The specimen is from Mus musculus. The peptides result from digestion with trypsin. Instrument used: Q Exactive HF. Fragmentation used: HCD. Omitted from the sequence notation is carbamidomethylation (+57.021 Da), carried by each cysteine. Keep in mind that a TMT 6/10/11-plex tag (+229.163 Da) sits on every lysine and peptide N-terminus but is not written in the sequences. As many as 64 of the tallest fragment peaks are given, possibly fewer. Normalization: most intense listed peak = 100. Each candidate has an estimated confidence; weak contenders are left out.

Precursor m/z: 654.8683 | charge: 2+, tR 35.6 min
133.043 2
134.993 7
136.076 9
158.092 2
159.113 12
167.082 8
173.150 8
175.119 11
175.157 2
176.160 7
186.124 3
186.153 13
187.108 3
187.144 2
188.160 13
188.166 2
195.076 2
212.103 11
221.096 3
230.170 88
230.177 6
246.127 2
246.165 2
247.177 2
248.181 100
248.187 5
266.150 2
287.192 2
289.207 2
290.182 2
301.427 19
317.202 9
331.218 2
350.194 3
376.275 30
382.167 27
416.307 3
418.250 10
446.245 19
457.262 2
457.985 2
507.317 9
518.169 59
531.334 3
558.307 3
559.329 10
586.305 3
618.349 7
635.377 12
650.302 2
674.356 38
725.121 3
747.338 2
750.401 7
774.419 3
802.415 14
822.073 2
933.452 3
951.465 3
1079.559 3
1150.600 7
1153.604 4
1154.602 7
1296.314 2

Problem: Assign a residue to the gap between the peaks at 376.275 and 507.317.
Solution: Gap of 131.042 observed, consistent with residue mass 131.040 for methionine (M).

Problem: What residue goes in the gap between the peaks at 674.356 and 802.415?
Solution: Here the gap is 128.059, a match for glutamine (Q) with its residue mass of 128.059.

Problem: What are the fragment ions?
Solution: 376.28 -> y1 +K | 507.32 -> y2 +M | 635.38 -> y3 +Q | 750.40 -> y4 +D | 317.20 -> b1 +S | 446.25 -> b2 +E | 559.33 -> b3 +L | 674.36 -> b4 +D | 802.42 -> b5 +Q | 933.45 -> b6 +M | 618.35 -> y3-NH3 | 289.21 -> a1 | 418.25 -> a2 | 531.33 -> a3 | 774.42 -> a5 | 230.17 -> intact tag

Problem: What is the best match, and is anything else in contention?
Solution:
1. SELDQMK, 0.99